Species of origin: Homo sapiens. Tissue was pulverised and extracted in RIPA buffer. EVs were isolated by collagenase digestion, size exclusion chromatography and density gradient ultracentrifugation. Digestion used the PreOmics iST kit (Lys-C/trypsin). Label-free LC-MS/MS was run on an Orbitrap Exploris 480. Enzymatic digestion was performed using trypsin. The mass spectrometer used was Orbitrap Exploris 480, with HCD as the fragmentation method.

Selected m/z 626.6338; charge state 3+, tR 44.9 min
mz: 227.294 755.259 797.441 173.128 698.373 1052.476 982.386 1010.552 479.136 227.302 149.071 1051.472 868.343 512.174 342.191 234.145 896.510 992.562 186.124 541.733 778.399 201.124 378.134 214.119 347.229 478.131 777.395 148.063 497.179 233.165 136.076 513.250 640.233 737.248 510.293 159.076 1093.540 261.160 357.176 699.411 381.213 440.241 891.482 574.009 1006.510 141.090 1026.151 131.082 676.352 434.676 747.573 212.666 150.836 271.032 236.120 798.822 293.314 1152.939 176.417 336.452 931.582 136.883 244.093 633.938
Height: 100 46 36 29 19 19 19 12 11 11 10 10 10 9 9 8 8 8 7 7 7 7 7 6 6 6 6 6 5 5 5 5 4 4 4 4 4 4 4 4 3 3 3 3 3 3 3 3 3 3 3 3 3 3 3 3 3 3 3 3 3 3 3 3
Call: HDSGDQDINVVSTYISK
Est. probability: 99%
Mods: none
Monoisotopic mass: 1876.8803 Da
Mass error: -0.4 ppm
Bonds covered: 10 of 16
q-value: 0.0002
From protein: 5'-nucleotidase (NT5E, P21589)
Residues: 518-534
Neutral mass: 1876.880 Da
Stretches of unproven order: H1-D5, S12-T13, S16-K17
Fragment assignments: y2 = 234.145, y3 = 347.229, y4 = 510.293, y6 = 698.373, y7 = 797.441, y8 = 896.510, y9 = 1010.552, b5 = 512.174, b6 = 640.233, b7 = 755.259, b7^2 = 378.134, b8 = 868.343, b8^2 = 434.676, b9 = 982.386, y8-NH3^2 = 440.241, b7-H2O = 737.248, int. QDI = 357.176, Y immonium = 136.076